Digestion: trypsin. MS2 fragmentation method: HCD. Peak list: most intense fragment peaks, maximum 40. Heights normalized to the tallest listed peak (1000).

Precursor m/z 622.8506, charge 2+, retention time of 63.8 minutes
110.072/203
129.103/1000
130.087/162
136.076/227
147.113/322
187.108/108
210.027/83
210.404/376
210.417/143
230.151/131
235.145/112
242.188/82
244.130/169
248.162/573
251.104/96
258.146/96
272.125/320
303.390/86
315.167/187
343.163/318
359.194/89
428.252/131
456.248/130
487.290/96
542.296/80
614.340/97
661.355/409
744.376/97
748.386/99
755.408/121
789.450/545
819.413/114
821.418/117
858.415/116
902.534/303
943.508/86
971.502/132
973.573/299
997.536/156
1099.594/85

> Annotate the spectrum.
147.113 y1 +K, 248.162 y2 +T, 661.355 y6, 789.450 y7 +K, 902.534 y8 +L, 973.573 y9 +A, 487.290 y9++, 272.125 b3 +N(deam)GV, 343.163 b4 +A, 456.248 b5 +L, 755.408 b8 +KGN, 997.536 b10 +IE, 129.103 y1-H2O, 130.087 y1-NH3, 230.151 y2-H2O, 359.194 y3-H2O, 244.130 a3, 315.167 a4, 428.252 a5, 614.340 precursor-NH3++, 242.188 int LK

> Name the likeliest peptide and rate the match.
{"N(deam)GVALKGNIETK": "98%"}